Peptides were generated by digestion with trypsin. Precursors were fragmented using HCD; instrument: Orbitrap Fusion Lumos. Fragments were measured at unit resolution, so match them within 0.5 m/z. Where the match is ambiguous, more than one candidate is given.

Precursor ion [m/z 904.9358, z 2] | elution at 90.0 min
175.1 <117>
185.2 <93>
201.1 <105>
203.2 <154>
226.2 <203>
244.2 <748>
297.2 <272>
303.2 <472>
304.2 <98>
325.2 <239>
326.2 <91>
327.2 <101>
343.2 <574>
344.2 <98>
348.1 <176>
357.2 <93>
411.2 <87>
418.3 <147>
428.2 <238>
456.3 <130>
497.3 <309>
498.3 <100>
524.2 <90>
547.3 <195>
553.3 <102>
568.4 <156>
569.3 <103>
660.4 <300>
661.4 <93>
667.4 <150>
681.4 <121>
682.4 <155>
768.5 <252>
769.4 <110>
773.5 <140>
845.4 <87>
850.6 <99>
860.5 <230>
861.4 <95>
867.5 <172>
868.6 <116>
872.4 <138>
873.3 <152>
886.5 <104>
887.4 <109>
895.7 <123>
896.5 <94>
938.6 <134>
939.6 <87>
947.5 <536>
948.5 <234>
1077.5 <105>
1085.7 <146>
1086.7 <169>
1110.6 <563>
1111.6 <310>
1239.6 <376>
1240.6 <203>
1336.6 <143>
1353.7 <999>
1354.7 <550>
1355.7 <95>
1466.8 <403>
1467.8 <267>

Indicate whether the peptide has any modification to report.
No, nothing to report.

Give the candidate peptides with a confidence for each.
ENVINEYSSILEDQR
Certainty: 99%

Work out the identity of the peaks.
175.1 [y1], 226.2 [b2-H2O], 244.2 [b2], 303.2 [y2], 325.2 [b3-H2O], 343.2 [b3], 418.3 [y3], 456.3 [b4], 547.3 [y4], 553.3 [b5-NH3], 660.4 [y5], 661.4 [y5 13C], 681.4 [b6-H2O], 682.4 [b6-NH3], 773.5 [y6], 845.4 [b7-NH3], 860.5 [y7], 861.4 [y7 13C], 947.5 [y8], 948.5 [y8 13C], 1110.6 [y9], 1111.6 [y9 13C], 1239.6 [y10], 1240.6 [y10 13C], 1336.6 [y11-NH3], 1353.7 [y11], 1354.7 [y11 13C], 1466.8 [y12], 1467.8 [y12 13C]

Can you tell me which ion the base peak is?
The ion at m/z 1353.7 is y11, corresponding to the last 11 residues (NEYSSILEDQR), charge 1+.